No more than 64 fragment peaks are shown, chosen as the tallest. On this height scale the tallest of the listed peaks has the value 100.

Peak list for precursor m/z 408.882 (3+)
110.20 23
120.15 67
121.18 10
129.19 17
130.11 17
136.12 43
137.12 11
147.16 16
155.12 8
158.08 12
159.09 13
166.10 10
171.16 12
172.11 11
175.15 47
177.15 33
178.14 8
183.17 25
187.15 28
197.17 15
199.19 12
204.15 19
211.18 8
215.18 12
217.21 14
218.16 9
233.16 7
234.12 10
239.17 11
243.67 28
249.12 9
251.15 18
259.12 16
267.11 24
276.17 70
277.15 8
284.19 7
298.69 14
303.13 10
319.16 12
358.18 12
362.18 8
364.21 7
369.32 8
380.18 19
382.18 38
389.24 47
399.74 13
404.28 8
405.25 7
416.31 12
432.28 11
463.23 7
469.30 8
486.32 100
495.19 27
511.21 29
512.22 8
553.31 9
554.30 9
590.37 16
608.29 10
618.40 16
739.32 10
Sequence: MIHEIDPITR
Chance of being right: 99%
Close rivals: n/a
Elemental formula: C53H89N15O16S; Theoretical neutral mass: 1223.6332 Da; Intensity explained: 38%; Cleavages seen: 6 of 9; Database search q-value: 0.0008; Source protein: Assimilatory sulfite reductase (ferredoxin) (AB1Y20_008650, A0AB34IV53); Position in protein: 513-522; Organism: Prymnesium parvum
Peaks accounted for:
110.20,imm H
158.08,y1-NH3+
175.15,y1+
243.67,y4++
259.12,y2-NH3+
276.17,y2+
358.18,y6++
364.21,b3-H2O+
382.18,b3+
389.24,y3+
469.30,y4-NH3+
486.32,y4+
511.21,b4+
512.22,b4+ M+1
739.32,b6+

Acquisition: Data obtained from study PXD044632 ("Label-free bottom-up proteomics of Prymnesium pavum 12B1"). The analysed material came from Prymnesium parvum. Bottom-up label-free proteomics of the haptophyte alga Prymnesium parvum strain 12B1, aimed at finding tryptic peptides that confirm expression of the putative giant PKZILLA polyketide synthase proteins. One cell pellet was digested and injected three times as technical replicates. Recorded for this sample: strain: 12B1; material: lyophilized cell pellet; extract: tryptic peptides (urea/SDS lysate). The digestion used trypsin. Acquisition: HCD on Orbitrap Fusion. Fragments were measured at unit resolution, so match them within 0.5 m/z.